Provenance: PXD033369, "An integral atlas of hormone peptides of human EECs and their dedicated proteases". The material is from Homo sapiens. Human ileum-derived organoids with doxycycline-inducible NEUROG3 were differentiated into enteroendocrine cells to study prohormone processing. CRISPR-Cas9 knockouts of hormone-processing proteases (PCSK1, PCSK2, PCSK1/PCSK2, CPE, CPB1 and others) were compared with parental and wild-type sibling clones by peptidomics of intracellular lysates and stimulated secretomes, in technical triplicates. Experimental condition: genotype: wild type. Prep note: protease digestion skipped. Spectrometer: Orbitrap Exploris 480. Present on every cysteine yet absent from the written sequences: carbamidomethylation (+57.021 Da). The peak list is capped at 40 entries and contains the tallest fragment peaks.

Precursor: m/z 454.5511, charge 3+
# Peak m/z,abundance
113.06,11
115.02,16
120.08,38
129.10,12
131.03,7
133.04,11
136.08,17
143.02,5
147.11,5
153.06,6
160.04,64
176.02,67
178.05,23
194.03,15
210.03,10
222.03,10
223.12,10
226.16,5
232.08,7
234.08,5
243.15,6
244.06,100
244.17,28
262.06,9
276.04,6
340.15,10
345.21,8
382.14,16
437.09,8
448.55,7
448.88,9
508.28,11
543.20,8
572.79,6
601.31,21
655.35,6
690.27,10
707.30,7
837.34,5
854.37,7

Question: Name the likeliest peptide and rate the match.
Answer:
* CGERGFFYTPK - confident

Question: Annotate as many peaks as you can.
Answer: 147.11 y1, 244.17 y2, 345.21 y3, 508.28 y4, 655.35 y5, 572.79 y9(2+), 601.31 y10(2+), 707.30 b6, 854.37 b7, 129.10 y1-18, 226.16 y2-18, 543.20 b5-17, 690.27 b6-17, 837.34 b7-17, 133.04 a1, 448.55 parent-18(3+), 448.88 parent-17(3+), 120.08 imm. F, 136.08 imm. Y

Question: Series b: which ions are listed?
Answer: b6 and b7.

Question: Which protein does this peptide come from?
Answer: Insulin, isoform 2 (INS-IGF2, F8WCM5), residues 43 to 53 (other genes whose proteins hold it: 1).